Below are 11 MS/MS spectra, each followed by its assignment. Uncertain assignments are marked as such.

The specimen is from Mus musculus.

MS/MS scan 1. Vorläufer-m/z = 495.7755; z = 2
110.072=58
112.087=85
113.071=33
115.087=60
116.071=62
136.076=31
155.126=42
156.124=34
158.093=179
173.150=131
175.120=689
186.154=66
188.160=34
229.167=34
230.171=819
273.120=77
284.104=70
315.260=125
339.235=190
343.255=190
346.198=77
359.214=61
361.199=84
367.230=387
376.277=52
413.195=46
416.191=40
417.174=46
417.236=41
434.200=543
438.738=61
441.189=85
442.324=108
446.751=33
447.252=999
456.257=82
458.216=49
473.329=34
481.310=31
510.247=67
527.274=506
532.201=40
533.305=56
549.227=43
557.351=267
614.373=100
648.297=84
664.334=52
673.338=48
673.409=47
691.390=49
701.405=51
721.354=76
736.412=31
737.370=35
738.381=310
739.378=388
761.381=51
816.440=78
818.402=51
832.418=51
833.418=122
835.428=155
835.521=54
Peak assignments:
ion	m/z
intact tag	230.171
y1	175.120
y4	434.200
b3	557.351
b1	343.255
y1-NH3	158.093
a1	315.260
b2	442.324
b4	614.373
imm(R-NH3)	112.087
y6	648.297
b6	816.440
y2-NH3	273.120
b5	701.405
a5	673.409
y4-NH3	417.174
y5	549.227
y5-NH3	532.201
y4-H2O	416.191
Best candidate: [+229.1629]-LVN[+0.9840]GSN[+0.9840]R
Confidence in the match: confident
Modifications: a TMT 6/10/11-plex tag on the N-terminus, deamidation on N3 and deamidation on N6 | Precursor error: +2.0 ppm

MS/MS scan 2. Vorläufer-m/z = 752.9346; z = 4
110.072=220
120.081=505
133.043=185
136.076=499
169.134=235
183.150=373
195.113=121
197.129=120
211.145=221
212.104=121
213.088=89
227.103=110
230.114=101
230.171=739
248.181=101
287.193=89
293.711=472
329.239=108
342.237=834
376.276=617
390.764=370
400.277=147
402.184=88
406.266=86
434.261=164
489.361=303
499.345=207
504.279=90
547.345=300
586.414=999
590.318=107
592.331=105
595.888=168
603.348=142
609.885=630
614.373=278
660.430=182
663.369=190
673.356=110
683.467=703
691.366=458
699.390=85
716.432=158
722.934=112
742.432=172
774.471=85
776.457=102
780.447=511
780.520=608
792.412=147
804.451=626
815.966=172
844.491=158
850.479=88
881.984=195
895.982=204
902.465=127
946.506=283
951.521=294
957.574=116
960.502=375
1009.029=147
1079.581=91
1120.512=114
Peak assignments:
ion	m/z
y3	586.414
y4(2+)	342.237
intact tag	230.171
y4	683.467
b7(2+)	609.885
y1	376.276
y5	780.520
b10(2+)	780.447
imm(F)	120.081
y3(2+)	293.711
b13(2+)	960.502
internal PI-CO	183.150
y5(2+)	390.764
y2	489.361
b3	547.345
internal VP-CO	169.134
internal PI	211.145
b12(2+)	895.982
imm(C(cam))	133.043
b4	660.430
b11(2+)	815.966
b2	434.261
b14(2+)	1009.029
internal PP	195.113
internal VP	197.129
b9(2+)	722.934
internal PE	227.103
b1	287.193
a2	406.266
internal K[+229.1629]PEN[+0.9840]	699.390
b5	774.471
Best candidate: [+229.1629]-GFLINSK[+229.1629]PEN[+0.9840]AC[+57.0215]EPIVPPPLK[+229.1629]
Confidence in the match: leaning
Other contenders: [+229.1629]-GFLIN[+0.9840]SK[+229.1629]PENAC[+57.0215]EPIVPPPLK[+229.1629] (doubtful)

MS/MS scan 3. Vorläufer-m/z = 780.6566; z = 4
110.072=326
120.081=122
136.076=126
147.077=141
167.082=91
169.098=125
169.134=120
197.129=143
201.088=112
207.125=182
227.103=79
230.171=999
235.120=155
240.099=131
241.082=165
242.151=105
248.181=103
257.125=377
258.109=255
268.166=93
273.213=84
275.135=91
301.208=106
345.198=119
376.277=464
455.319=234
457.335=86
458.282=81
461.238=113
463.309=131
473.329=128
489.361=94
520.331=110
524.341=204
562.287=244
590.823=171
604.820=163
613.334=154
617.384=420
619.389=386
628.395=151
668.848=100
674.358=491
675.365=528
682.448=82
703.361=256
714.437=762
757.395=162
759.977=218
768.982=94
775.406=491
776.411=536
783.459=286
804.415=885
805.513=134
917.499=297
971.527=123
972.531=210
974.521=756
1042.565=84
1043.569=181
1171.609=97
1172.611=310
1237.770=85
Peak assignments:
ion	m/z
intact tag	230.171
b5	804.415
y5	714.437
b7	974.521
a5	776.411
b4	675.365
y1	376.277
y4	617.384
y8-H3PO4(2+)	619.389
imm(H)	110.072
b6	917.499
y6-H3PO4	783.459
b11-H3PO4(2+)	703.361
b3	562.287
internal PK[+229.1629]	455.319
y11-H3PO4(2+)	759.977
internal PH-CO	207.125
b9(2+)	604.820
internal PH	235.120
y2	463.309
internal PA	169.098
b2	461.238
y3	520.331
b1	301.208
b10(2+)	668.848
internal LGP	268.166
y8-H3PO4	1237.770
a1	273.213
Best candidate: [+229.1629]-AC[+57.0215]TLELGPHQS[+79.9663]PALPK[+229.1629]S[+79.9663]PPGSK[+229.1629]
Confidence in the match: confident
Modifications: a TMT 6/10/11-plex tag on the N-terminus, carbamidomethylation on C2, phosphorylation on S11, a TMT 6/10/11-plex tag on K16, phosphorylation on S17 and a TMT 6/10/11-plex tag on K22 | Precursor error: +2.5 ppm

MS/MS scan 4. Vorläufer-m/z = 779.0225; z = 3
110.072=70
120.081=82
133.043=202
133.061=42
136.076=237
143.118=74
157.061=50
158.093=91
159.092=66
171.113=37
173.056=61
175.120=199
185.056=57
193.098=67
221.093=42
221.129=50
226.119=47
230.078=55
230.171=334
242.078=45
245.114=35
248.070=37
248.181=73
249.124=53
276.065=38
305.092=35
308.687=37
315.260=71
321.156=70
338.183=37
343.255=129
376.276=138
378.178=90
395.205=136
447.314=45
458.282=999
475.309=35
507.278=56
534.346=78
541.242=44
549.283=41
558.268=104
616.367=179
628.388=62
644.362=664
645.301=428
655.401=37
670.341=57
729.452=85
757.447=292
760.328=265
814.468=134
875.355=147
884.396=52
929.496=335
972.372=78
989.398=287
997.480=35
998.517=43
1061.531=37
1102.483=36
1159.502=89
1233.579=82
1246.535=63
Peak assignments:
ion	m/z
b2	458.282
b3	644.362
y5	645.301
b6	929.496
intact tag	230.171
b4	757.447
y8	989.398
y6	760.328
imm(Y)	136.076
imm(C(cam))	133.043
y1	175.120
a3	616.367
y7	875.355
y3	395.205
b5	814.468
b1	343.255
y4	558.268
y1-NH3	158.093
y3-NH3	378.178
y10	1159.502
a4	729.452
b9	1233.579
y8-NH3	972.372
internal LG-CO	143.118
a1	315.260
y2-NH3	321.156
internal YG-CO	193.098
imm(W)	159.092
y11	1246.535
internal GN[+0.9840]	173.056
internal ND	230.078
y4-NH3	541.242
internal YG	221.093
internal N[+0.9840]C[+57.0215]	276.065
y2	338.183
internal C[+57.0215]S	248.070
internal LG	171.113
y9	1102.483
internal C[+57.0215]SG	305.092
Best candidate: [+229.1629]-LDWLGN[+0.9840]C[+57.0215]SGLNDDSYGYR
Confidence in the match: confident
Modifications: a TMT 6/10/11-plex tag on the N-terminus, deamidation on N6 and carbamidomethylation on C7 | Precursor error: +1.3 ppm

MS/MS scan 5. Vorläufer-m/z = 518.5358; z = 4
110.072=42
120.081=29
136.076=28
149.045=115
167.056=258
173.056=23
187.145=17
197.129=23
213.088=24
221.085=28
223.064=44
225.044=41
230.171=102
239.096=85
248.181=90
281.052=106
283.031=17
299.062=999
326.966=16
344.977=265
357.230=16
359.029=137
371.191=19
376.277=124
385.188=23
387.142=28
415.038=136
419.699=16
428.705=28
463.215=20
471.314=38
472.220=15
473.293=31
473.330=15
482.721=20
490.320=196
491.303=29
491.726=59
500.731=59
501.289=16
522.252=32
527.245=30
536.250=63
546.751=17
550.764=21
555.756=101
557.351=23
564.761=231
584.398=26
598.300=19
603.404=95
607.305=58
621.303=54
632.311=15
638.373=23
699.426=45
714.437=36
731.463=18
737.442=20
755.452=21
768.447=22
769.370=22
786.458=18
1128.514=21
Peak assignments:
ion	m/z
b10(2+)	564.761
y2	490.320
y1	376.277
intact tag	230.171
b10-H2O(2+)	555.756
y3	603.404
b9(2+)	536.250
b8-H2O(2+)	491.726
b8(2+)	500.731
b11(2+)	621.303
imm(H)	110.072
y4-NH3	714.437
y2-NH3	473.293
b9-H2O(2+)	527.245
b6(2+)	428.705
b5(2+)	385.188
b5	769.370
b10	1128.514
b7-H2O(2+)	463.215
y4	731.463
b6-H2O(2+)	419.699
b7(2+)	472.220
b4	632.311
Best candidate: [+229.1629]-EASN[+0.9840]HSSGAGLVQINK[+229.1629]
Confidence in the match: confident
Modifications: a TMT 6/10/11-plex tag on the N-terminus, deamidation on N4 and a TMT 6/10/11-plex tag on K16 | Precursor error: +1.4 ppm

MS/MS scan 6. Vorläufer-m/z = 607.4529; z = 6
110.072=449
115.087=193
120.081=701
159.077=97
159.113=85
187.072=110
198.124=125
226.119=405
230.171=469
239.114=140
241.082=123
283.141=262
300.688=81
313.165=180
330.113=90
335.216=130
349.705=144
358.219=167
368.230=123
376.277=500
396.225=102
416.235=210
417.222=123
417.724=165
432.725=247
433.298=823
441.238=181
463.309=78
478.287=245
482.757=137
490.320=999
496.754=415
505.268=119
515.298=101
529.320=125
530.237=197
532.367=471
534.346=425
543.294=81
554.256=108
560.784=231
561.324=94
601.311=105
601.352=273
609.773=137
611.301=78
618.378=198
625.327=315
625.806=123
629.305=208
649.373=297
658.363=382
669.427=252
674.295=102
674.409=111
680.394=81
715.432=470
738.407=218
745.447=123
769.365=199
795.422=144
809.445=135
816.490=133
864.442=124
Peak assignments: no ion series assigned
Best candidate: not identified

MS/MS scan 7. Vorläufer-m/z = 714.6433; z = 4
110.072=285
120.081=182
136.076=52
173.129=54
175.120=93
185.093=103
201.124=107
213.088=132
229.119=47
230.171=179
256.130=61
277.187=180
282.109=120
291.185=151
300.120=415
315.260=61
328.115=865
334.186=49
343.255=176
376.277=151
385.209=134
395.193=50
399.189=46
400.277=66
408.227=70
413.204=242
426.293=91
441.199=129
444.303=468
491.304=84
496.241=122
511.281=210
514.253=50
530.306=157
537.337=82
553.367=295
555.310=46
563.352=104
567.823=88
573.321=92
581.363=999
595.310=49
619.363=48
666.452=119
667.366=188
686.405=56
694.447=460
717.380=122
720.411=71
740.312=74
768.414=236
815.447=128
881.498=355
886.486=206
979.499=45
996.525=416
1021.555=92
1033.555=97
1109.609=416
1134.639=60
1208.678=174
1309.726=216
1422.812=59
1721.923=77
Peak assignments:
ion	m/z
b3	581.363
internal PDD	328.115
b2	444.303
b4	694.447
y8	996.525
y9	1109.609
internal PSN[+0.9840]	300.120
y7	881.498
a3	553.367
imm(H)	110.072
internal DLPS	413.204
y6	768.414
y11	1309.726
b7(2+)	511.281
y5	667.366
intact tag	230.171
b1	343.255
y10	1208.678
y4	530.306
b3(2+)	291.185
internal PD	213.088
internal IPDD	441.199
b13-H2O(2+)	815.447
b11(2+)	717.380
internal PSN[+0.9840]-H2O	282.109
a4	666.452
internal TV	201.124
b3-H2O	563.352
internal PS	185.093
y1	175.120
b7	1021.555
b2-H2O	426.293
b8(2+)	567.823
y15	1721.923
a1	315.260
b8	1134.639
y12	1422.812
internal TV-CO	173.129
internal PSN[+0.9840]IT	514.253
y5(2+)	334.186
internal DL	229.119
y9(2+)	555.310
y8-NH3	979.499
Best candidate: [+229.1629]-LTHIPDDLPSN[+0.9840]ITVLN[+0.9840]LTHNQLR
Confidence in the match: confident
Modifications: a TMT 6/10/11-plex tag on the N-terminus, deamidation on N11 and deamidation on N16 | Precursor error: +1.7 ppm

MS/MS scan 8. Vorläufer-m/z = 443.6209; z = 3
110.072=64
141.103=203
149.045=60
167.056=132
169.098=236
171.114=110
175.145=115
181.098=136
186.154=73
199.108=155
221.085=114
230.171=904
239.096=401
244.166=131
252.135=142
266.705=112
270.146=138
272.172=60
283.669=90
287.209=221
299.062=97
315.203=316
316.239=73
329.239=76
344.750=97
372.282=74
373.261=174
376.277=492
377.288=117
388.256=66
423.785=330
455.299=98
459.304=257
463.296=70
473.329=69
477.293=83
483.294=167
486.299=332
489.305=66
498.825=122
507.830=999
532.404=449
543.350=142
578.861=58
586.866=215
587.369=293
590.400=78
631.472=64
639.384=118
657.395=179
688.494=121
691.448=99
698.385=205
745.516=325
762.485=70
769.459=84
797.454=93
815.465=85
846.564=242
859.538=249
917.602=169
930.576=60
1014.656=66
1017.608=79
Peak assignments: no ion series assigned
Best candidate: unknown

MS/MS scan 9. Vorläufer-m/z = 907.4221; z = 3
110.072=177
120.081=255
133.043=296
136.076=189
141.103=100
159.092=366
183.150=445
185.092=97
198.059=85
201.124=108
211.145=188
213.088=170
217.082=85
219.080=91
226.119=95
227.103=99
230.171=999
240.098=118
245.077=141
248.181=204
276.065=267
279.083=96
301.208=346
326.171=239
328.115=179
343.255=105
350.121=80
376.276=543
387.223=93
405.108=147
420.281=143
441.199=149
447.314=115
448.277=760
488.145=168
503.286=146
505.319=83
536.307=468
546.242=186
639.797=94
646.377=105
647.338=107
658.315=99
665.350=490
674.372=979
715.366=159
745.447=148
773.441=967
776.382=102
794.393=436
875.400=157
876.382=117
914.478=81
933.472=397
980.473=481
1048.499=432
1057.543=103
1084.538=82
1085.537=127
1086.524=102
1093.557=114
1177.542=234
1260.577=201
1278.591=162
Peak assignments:
ion	m/z
intact tag	230.171
b4	674.372
b5	773.441
b2	448.277
y1	376.276
y3	665.350
y5	980.473
y2	536.307
y4	794.393
b7	1048.499
b6	933.472
imm(W)	159.092
b1	301.208
imm(C(cam))	133.043
internal C[+57.0215]N[+0.9840]	276.065
imm(F)	120.081
internal PEV	326.171
b8	1177.542
b9-H2O	1260.577
b9	1278.591
a5	745.447
internal C[+57.0215]N[+0.9840]E	405.108
a2	420.281
internal N[+0.9840]E	245.077
y6	1093.557
y3-H2O	647.338
a4	646.377
y4-H2O	776.382
internal PE	227.103
internal MM[+15.9949]	279.083
internal M[+15.9949]A	219.080
internal N[+0.9840]E-CO	217.082
internal MM[+15.9949]A	350.121
Best candidate: [+229.1629]-AFPEVC[+57.0215]N[+0.9840]ETMM[+15.9949]ALWEEC[+57.0215]K[+229.1629]
Confidence in the match: tentative
Other contenders: [+229.1629]-AFPEVC[+57.0215]N[+0.9840]ETM[+15.9949]MALWEEC[+57.0215]K[+229.1629] (tentative)

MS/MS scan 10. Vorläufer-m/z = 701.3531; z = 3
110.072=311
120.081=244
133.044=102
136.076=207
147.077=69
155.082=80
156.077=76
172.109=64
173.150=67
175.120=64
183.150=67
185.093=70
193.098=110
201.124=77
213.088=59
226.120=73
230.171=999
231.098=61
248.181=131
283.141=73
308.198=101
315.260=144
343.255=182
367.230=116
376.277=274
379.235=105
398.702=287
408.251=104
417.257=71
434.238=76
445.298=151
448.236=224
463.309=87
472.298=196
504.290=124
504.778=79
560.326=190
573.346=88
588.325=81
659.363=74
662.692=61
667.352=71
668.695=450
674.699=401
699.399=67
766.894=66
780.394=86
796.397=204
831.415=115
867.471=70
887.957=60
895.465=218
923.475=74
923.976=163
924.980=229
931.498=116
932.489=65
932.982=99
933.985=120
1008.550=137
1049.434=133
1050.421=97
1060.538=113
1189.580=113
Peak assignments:
ion	m/z
intact tag	230.171
prec-H3PO4(3+)	668.695
y4-H2O(2+)	398.702
y1	376.277
y5-H2O(2+)	448.236
y5-H2O	895.465
y4-H2O	796.397
b2	472.298
y3-H3PO4	560.326
b1	343.255
y2-H3PO4	445.298
a1	315.260
b6	931.498
y12-H3PO4(2+)	831.415
b8	1189.580
b7	1060.538
y5-H3PO4(2+)	408.251
b3	573.346
b11(2+)	780.394
y11-H3PO4(2+)	766.894
b6 13C	932.489
Best candidate: [+229.1629]-IETQTQ[+0.9840]EEVRDS[+79.9663]K[+229.1629]
Confidence in the match: leaning
Other contenders: [+229.1629]-IETQ[+0.9840]TQEEVRDS[+79.9663]K[+229.1629] (doubtful)

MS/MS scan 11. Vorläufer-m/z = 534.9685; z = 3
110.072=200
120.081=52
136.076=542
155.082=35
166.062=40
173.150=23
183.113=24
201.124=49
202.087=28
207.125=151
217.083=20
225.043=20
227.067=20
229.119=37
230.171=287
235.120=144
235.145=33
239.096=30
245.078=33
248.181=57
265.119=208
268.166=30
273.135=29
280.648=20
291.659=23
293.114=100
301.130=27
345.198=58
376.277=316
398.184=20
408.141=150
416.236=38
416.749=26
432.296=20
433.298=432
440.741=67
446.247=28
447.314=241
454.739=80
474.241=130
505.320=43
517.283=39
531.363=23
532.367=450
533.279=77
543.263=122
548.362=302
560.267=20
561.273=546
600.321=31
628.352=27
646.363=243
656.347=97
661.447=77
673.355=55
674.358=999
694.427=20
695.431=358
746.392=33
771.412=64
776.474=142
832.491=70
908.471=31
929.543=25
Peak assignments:
ion	m/z
b4	674.358
b3	561.273
imm(Y)	136.076
y3	532.367
y2	433.298
y4	695.431
y1	376.277
intact tag	230.171
a4	646.363
imm(H)	110.072
internal PH-CO	207.125
internal PH	235.120
b2	474.241
b3-H2O	543.263
b4-H2O	656.347
b6(2+)	454.739
a3	533.279
y5	832.491
b5	771.412
b1	345.198
internal SL	201.124
b6	908.471
internal HY-CO	273.135
a2	446.247
internal HY	301.130
y5(2+)	416.749
y6	929.543
internal SL-H2O	183.113
internal PHY	398.184
internal ES	217.083
Best candidate: [+229.1629]-N[+0.9840]ESLPHYVGK[+229.1629]
Confidence in the match: confident
Modifications: a TMT 6/10/11-plex tag on the N-terminus, deamidation on N1 and a TMT 6/10/11-plex tag on K10 | Precursor error: +1.1 ppm